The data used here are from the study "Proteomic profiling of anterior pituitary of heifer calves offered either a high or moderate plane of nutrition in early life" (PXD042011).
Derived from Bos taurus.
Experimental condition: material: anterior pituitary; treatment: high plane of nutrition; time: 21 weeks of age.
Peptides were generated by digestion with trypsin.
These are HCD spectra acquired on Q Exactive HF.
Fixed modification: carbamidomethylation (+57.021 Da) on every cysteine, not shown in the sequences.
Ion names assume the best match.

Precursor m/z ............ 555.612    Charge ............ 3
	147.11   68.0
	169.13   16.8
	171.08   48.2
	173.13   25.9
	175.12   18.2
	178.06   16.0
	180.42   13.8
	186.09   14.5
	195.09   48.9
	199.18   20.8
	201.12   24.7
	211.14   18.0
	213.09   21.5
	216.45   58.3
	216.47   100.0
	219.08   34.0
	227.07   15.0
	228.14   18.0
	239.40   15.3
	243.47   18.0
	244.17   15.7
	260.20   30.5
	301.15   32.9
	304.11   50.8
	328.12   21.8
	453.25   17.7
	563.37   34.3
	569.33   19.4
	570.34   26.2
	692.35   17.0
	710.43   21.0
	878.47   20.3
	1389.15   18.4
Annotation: 147.11 = y_1, 195.09 = b_2, 563.37 = y_4, 692.35 = y_11^2, 710.43 = y_5
Candidate: GHSTPLCDSFIFRK
Confidence in the match: very likely
Also possible: none
Mods: only the fixed ones
Share of listed intensity explained: 20%
Bond coverage: 5 of 13
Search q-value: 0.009
Measured neutral mass: 1663.814 Da